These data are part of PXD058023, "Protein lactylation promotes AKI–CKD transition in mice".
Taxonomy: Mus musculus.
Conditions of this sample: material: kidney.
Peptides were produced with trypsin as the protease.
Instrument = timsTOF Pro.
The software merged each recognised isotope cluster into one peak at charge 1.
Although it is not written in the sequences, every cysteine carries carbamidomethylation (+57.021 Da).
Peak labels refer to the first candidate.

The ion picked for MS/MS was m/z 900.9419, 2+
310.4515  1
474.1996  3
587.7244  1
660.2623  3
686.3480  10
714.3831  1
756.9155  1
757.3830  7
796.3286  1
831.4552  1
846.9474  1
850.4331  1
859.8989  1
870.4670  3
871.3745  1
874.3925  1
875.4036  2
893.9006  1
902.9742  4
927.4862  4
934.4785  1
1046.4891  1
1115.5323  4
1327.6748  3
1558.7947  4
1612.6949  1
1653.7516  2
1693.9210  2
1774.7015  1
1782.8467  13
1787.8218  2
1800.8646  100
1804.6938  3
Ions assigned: y6 at 686.3480 | y7 at 757.3830 | y8 at 870.4670 | y9 at 927.4862 | y12 at 1327.6748 | b4 at 474.1996 | b6 at 660.2623 | b7 at 874.3925 | b10 at 1115.5323 | precursor at 1800.8646
ID: NEMVGEK(hib)GLAPEVADR, 40% / anything else, 60%